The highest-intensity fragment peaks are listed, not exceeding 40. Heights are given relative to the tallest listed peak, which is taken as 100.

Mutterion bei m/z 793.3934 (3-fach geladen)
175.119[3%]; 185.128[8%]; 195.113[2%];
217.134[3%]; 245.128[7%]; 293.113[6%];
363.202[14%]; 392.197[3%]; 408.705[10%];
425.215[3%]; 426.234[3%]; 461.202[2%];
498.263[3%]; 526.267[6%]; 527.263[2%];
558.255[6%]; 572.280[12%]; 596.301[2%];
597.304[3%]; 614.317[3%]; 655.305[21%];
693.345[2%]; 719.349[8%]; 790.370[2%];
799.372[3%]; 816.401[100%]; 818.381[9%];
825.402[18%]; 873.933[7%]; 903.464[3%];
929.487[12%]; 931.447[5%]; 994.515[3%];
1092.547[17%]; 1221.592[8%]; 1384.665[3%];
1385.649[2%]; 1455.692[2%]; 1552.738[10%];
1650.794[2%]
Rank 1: AITSTSAPPPAYEYLPFFYSR
Certainty: near certain, 99%
Close rivals: none
PTMs: none | Formula: C114H160N24O32 | Monoisotopic mass: 2377.1630 Da | Observed mass: 2377.158 Da | Order not shown by the fragments: A1-I2, T3-A7, Y19-S20
Peaks accounted for: 816.401: y6, 655.305: internal PPPAYE, 825.402: y13++, 1092.547: y8, 363.202: internal APPP, 929.487: y7, 572.280: y4, 1552.738: y12, 408.705: y6++, 719.349: y5, 1221.592: y9, 185.128: b2, 245.128: y2-NH3, 873.933: y14++, 526.267: internal PPPAY, 558.255: internal PPAYE, 293.113: internal YE, 799.372: y6-NH3, 392.197: internal PFF, 994.515: b11, 175.119: y1, 614.317: b7-H2O, 425.215: y3, 1384.665: y10, 461.202: internal PAYE, 1455.692: y11, 195.113: internal PP

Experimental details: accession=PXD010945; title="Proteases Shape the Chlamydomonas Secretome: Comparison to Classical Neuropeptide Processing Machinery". Sample source (organism): Chlamydomonas reinhardtii. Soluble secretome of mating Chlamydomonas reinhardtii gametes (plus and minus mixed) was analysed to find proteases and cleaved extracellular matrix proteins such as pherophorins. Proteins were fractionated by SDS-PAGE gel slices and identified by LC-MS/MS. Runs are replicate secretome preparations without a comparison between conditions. Sample details: material: soluble secretome of mating gametes; extract: SDS-PAGE gel slice, tryptic digest. The protein sample was treated with trypsin for digestion. Note that the instrument was Orbitrap Fusion.